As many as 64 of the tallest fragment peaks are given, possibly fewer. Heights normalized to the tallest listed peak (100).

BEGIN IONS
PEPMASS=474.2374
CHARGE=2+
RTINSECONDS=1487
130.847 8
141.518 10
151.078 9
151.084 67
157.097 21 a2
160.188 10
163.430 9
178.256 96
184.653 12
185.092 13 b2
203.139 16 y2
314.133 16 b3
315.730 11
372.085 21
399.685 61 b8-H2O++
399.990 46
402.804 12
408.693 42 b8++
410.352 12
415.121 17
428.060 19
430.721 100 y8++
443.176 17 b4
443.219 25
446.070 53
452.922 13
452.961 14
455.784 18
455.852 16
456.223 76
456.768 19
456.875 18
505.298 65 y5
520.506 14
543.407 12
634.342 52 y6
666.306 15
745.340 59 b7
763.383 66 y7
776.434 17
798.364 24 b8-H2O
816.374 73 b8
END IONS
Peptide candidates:
* SPEESSKAL - 0.99
Calculated monoisotopic mass: 946.4607 Da
Bonds covered: 6 of 8
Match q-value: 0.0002
Protein match: Protein IMPACT (IMPACT, Q9P2X3)
Measured neutral mass: 946.460 Da
Order not shown by the fragments: S5-K7

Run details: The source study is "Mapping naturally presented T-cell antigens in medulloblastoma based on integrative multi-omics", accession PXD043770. Sampled organism(s): Homo sapiens. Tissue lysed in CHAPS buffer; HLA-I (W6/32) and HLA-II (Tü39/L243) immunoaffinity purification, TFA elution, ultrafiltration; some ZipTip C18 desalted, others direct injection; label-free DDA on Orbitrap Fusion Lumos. Sample details: material: brain tumor tissue; clinical group: medulloblastoma; extract: HLA class I immunoprecipitation (W6/32). Protease digestion: not performed. MS instrument: Orbitrap Fusion Lumos | fragmentation: CID.